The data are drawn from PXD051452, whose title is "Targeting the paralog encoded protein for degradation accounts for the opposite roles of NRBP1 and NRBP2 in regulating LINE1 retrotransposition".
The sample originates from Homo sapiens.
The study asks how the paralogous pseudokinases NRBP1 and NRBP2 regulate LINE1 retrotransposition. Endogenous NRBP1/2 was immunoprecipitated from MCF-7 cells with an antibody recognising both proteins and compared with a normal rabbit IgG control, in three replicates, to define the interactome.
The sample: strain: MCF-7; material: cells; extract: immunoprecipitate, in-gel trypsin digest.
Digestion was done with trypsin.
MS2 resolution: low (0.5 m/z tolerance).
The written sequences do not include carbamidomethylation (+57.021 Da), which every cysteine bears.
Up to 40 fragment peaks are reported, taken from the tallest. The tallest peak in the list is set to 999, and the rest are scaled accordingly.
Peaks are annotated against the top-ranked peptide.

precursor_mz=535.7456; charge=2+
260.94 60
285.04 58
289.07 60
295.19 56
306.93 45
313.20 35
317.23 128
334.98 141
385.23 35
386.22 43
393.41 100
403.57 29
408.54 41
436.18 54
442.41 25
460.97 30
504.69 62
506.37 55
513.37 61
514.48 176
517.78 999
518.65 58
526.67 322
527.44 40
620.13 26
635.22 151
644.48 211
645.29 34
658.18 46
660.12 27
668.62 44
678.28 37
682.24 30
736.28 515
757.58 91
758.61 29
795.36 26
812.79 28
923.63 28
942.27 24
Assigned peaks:
317.23	b2-H2O
334.98	b2
393.41	y3
436.18	b3
506.37	y4
526.67	prec-H2O++
635.22	y5
660.12	b5-H2O
678.28	b5
736.28	y6
Sequence: (+42.01)-YETELAM(+15.99)R
Reliability: 0.80